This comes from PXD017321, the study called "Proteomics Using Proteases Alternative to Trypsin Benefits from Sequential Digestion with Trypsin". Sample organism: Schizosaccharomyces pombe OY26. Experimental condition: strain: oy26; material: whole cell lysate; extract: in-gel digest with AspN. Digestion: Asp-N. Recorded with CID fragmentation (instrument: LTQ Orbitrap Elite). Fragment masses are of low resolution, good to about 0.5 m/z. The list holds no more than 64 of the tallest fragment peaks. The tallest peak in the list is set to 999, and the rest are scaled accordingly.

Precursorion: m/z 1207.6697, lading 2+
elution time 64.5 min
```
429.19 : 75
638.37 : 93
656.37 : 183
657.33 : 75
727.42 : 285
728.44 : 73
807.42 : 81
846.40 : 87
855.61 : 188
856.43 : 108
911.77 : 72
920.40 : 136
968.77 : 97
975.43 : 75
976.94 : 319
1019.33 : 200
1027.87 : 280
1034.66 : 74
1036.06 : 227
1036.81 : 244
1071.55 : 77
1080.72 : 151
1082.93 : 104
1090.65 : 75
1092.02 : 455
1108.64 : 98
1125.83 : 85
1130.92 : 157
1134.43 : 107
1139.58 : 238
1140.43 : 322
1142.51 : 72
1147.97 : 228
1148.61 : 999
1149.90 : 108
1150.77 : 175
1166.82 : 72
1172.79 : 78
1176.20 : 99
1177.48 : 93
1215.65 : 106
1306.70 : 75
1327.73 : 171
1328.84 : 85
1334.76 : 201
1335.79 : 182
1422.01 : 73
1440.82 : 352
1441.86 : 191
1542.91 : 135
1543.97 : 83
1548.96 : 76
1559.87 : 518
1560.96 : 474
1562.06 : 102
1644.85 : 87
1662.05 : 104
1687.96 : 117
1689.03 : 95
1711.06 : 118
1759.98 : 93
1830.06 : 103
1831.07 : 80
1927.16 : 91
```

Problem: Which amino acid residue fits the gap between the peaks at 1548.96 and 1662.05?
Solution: The gap comes to 113.09. The residue that fits is leucine or isoleucine (L/I), residue mass 113.08.

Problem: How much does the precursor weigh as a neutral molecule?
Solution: By the relation M = (m/z − 1.00728) × 2, M is 2413.325 Da.

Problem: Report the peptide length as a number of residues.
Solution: A total of 21 residues.

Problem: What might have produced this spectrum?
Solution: DLDIKAAKPKPENKLTYQQLT
Estimated probability: 0.99
Could also be: -

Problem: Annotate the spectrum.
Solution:
y9: 1108.64
y11 +PE: 1334.76
y13 +PK: 1559.87
y14 +K: 1687.96
y16 +AA: 1830.06
y18++ +IK: 1036.06
b6: 656.37
b7 +A: 727.42
b8 +K: 855.61
b10 +PK: 1080.72
b12 +PE: 1306.70
b14 +NK: 1548.96
b15 +L: 1662.05
b19++: 1092.02
b20++ +L: 1148.61
y9-H2O: 1090.65
y13-NH3: 1542.91
b6-H2O: 638.37
a4: 429.19
b6 isotope: 657.33
b7 isotope: 728.44
b8 isotope: 856.43
y11 isotope: 1335.79
y13-NH3 isotope: 1543.97
y13 isotope: 1560.96
y14 isotope: 1689.03
y16 isotope: 1831.07